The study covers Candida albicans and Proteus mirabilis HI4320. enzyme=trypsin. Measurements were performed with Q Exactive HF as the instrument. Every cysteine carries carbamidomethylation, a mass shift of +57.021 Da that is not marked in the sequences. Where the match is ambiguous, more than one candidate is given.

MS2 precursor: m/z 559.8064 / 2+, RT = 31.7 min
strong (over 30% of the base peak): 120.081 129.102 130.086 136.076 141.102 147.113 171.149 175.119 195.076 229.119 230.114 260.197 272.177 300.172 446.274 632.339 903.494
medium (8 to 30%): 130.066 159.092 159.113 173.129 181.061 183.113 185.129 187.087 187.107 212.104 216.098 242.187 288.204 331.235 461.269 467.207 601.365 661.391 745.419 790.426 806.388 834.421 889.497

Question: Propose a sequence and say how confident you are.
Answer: TQVESINSLK (prob. 99%)

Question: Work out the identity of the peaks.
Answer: y_1 (147.11) | y_2 (260.20) | y_4 (461.27) | y_6 (661.39) | y_7 (790.43) | y_8 (889.50) | b_2 (230.11) | y_1-H2O (129.10) | y_1-NH3 (130.09) | y_2-H2O (242.19) | b_2-H2O (212.10)

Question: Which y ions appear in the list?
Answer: y1, y2, y4, y6, y7 and y8.

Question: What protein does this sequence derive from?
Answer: DNA replication terminus site-binding protein (tus, B4EVY6, Proteus mirabilis), residues 112 to 121.